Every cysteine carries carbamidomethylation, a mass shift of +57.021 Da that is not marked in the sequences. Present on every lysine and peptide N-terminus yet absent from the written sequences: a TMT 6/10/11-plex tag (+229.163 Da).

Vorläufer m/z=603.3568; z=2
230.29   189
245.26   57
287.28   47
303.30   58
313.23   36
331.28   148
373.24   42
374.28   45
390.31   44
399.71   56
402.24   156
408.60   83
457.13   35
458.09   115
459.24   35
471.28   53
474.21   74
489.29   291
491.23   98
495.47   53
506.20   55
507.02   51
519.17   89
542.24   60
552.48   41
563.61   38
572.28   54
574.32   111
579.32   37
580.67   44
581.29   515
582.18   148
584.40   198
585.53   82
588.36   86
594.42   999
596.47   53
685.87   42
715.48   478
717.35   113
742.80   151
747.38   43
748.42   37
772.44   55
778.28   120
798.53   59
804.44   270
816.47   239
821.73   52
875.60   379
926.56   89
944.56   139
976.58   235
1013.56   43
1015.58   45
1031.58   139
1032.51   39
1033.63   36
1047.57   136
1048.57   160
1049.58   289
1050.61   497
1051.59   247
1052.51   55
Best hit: TASILTQSR, high
Chemical formula: C48[13C]4H93N14[15N]O17
Calculated mass: 1204.6978 Da
Intensity explained: 51%
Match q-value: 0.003
Source protein: Arsenite methyltransferase (PAPYR_6940, A0ABQ8UHB6)
Organism: Paratrimastix pyriformis
Fragment annotation:
* 303.30 = a_1
* 331.28 = b_1
* 373.24 = y_3-NH3
* 374.28 = a_2
* 390.31 = y_3
* 402.24 = b_2
* 471.28 = b_3-H2O
* 474.21 = y_4-NH3
* 489.29 = b_3
* 491.23 = y_4
* 574.32 = a_4
* 584.40 = b_4-H2O
* 585.53 = b_4-H2O M+1
* 594.42 = precursor-H2O++
* 715.48 = b_5
* 717.35 = y_6
* 798.53 = b_6-H2O
* 804.44 = y_7
* 816.47 = b_6
* 875.60 = y_8
* 926.56 = b_7-H2O
* 944.56 = b_7
* 1013.56 = b_8-H2O
* 1031.58 = b_8
* 1032.51 = b_8 M+1

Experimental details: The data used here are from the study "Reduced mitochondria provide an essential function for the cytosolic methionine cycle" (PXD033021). Sample origin: Paratrimastix pyriformis. Recorded for this sample: material: cells; tmt channels: differential centrifugation subcellular fractions (LOPIT). The proteins were cleaved with trypsin. Peptides were fragmented with CID and the spectra were recorded on Orbitrap Fusion. Low-resolution MS/MS; allow 0.5 m/z on fragment masses.